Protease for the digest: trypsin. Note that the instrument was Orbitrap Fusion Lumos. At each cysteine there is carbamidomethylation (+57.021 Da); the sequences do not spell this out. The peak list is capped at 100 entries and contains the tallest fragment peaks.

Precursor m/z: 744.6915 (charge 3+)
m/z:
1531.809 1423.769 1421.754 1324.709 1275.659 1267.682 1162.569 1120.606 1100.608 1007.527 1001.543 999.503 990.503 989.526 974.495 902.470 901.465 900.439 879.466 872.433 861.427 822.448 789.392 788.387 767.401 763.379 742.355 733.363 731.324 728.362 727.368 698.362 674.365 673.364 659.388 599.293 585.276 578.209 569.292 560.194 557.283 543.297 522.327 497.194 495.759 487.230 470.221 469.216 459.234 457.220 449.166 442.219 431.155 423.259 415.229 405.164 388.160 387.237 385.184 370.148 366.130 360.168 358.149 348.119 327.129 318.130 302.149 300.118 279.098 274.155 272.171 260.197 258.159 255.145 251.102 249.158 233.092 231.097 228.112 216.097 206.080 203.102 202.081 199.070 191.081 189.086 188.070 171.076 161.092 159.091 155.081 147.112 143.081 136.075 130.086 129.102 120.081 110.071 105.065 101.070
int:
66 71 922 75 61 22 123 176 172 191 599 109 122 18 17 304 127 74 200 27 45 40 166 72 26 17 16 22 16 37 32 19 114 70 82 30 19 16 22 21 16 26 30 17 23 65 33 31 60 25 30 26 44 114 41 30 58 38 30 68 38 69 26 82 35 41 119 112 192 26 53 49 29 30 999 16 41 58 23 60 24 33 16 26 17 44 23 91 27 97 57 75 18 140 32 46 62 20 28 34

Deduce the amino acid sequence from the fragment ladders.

Precursor m/z 744.6915, charge 3+, neutral mass 2231.053 Da.

The y ladder begins at 19.018 (water plus a proton) and is read from the C-terminus:
y1 147.112: +128.094 = K
y2 260.197: +113.085 = L/I
y3 423.259: +163.062 = Y
y4 522.327: +99.068 = V
y5 659.388: +137.061 = H
y6 822.448: +163.060 = Y
y7 879.466: +57.018 = G
y8 1007.527: +128.061 = Q
y9 1120.606: +113.079 = L/I
y10 1267.682: +147.076 = F
y11 1324.709: +57.027 = G
y12 1421.754: +97.045 = P
The whole peptide (MH+) lies 810.31 above the last y ion, matching a stretch that the mass alone does not identify

b-ion ladder, read starting at the N-terminus, from a single proton (1.007):
b2 279.098: +278.091 = a gap (could be D + Y, or F + M, or M + M(+15.99), in either order)
b3 366.130: +87.032 = S

Across the two ladders, b 366.130 to the complement of y 1421.754: 445.18 = a stretch that the mass alone does not identify

Result: <gap 278.091>S<gap 445.18>PGFLQGYHVYLK, incomplete where a mass is shown. Leu and Ile weigh the same, so both are written L.

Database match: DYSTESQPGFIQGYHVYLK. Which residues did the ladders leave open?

278.091: DY, 278.090 by calculation
445.18: TESQ, 445.181 by calculation
Its calculated mass is 2231.053 Da, and the precursor gives 2231.053.

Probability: 0.99
Annotated peaks:
251.102	a2
1421.754	y12
879.466	y7
279.098	b2
1007.527	y8
1120.606	y9
136.075	immonium Y
990.503	y8-NH3
302.149	PGF internal
423.259	y3
300.118	STE-H2O internal
171.076	ST-H2O internal
348.119	b3-H2O
659.388	y5
147.112	y1
1324.709	y11
120.081	immonium F
216.097	SQ internal
231.097	TE internal
155.081	PG internal
260.197	y2
129.102	y1-H2O
189.086	ST internal
318.130	STE internal
822.448	y6
366.130	b3
101.070	immonium Q
203.102	TE-CO internal
130.086	y1-NH3
522.327	y4
405.164	STES internal
449.166	b4-H2O
161.092	ST-CO internal
358.149	GYH internal
457.220	GYHV internal
495.759	y8-NH3 2+
1267.682	y10
110.071	immonium H
578.209	b5-H2O